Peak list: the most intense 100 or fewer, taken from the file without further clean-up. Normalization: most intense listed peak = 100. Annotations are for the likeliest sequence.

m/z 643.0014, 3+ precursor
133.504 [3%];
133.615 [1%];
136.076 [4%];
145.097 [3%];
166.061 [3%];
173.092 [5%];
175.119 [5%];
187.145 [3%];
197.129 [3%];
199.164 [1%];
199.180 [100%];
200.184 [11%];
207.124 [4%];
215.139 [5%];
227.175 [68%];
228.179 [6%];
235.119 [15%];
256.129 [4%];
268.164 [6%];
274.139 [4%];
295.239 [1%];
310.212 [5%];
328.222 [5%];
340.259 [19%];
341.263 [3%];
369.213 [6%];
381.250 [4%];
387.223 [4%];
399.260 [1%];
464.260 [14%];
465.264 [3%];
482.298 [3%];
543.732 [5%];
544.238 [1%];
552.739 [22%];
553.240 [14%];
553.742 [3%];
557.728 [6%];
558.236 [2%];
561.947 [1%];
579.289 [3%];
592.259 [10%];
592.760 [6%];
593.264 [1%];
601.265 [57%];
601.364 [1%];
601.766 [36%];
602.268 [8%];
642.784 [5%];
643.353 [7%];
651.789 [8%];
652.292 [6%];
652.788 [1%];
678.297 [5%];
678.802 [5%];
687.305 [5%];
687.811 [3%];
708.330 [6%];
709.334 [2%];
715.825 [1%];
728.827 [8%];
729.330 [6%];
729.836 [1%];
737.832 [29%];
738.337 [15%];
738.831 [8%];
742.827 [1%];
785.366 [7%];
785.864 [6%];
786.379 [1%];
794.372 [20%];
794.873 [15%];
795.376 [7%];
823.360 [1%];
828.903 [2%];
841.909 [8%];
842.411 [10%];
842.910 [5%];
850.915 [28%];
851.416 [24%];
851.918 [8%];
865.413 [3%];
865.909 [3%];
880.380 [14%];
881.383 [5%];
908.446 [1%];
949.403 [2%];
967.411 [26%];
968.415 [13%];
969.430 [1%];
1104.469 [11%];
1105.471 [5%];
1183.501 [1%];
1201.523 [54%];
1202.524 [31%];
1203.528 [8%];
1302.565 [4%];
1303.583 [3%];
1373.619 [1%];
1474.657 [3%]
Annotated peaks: y1 +R (175.119), y4 +AFA (464.260), y5 +D (579.289), y6 +E (708.330), y7 +D (823.360), y8 +G (880.380), y9 +S (967.411), y10 +H (1104.469), y10^2 (552.739), y11 +P (1201.523), y11^2 (601.265), y12 +T (1302.565), y12^2 (651.789), y13 +A (1373.619), y13^2 (687.305), y14 +T (1474.657), y14^2 (737.832), y15^2 +L (794.372), y16^2 +L (850.915), b2 +LI (227.175), b3 +L (340.259), y9-H2O (949.403), y10-H2O^2 (543.732), y11-H2O (1183.501), y11-H2O^2 (592.259), y13-H2O^2 (678.297), y14-H2O^2 (728.827), y15-H2O^2 (785.366), y16-H2O^2 (841.909), a2 (199.180), internal TA-CO (145.097), internal TA (173.092), internal LT-CO (187.145), internal LT-H2O (197.129), internal PH-CO (207.124), internal LT (215.139), internal PH (235.119), internal TAT-H2O (256.129), internal TAT (274.139), internal LLT-H2O (310.212), internal LLT (328.222), internal LTAT (387.223), internal LLTA (399.260), a2 M+1 (200.184), b2 M+1 (228.179), b3 M+1 (341.263), y4 M+1 (465.264), y10-H2O^2 M+1 (544.238), y10^2 M+1 (553.240), y10^2 M+2 (553.742), y11-H2O^2 M+1 (592.760), y11-H2O^2 M+2 (593.264), y11^2 M+1 (601.766), y11^2 M+2 (602.268), y12^2 M+1 (652.292), y12^2 M+2 (652.788), y13-H2O^2 M+1 (678.802), y13^2 M+1 (687.811), y6 M+1 (709.334), y14-H2O^2 M+1 (729.330), y14-H2O^2 M+2 (729.836), y14^2 M+1 (738.337), y15-H2O^2 M+1 (785.864), y15^2 M+1 (794.873), y15^2 M+2 (795.376), y16-H2O^2 M+1 (842.411), y16-H2O^2 M+2 (842.910), y16^2 M+1 (851.416), y16^2 M+2 (851.918), y8 M+1 (881.383), y9 M+1 (968.415), y10 M+1 (1105.471), y11 M+1 (1202.524), y11 M+2 (1203.528)
Sequence: LILLTATPHSGDEDAFAR (confidence 0.99)
Mods: none
Formula: C85H135N23O28
Monoisotopic mass: 1925.9847 Da
Explained intensity: 92%
Bond coverage: 14 of 17
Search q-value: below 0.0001
Source protein: Helicase domain protein (Pden_1526, A1B282)

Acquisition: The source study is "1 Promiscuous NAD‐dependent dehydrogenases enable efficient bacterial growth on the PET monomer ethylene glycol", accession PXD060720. The sample was sourced from Paracoccus denitrificans SD1. Protein cleavage by trypsin. The mass spectrometer used was Orbitrap Exploris 480, with HCD as the fragmentation method.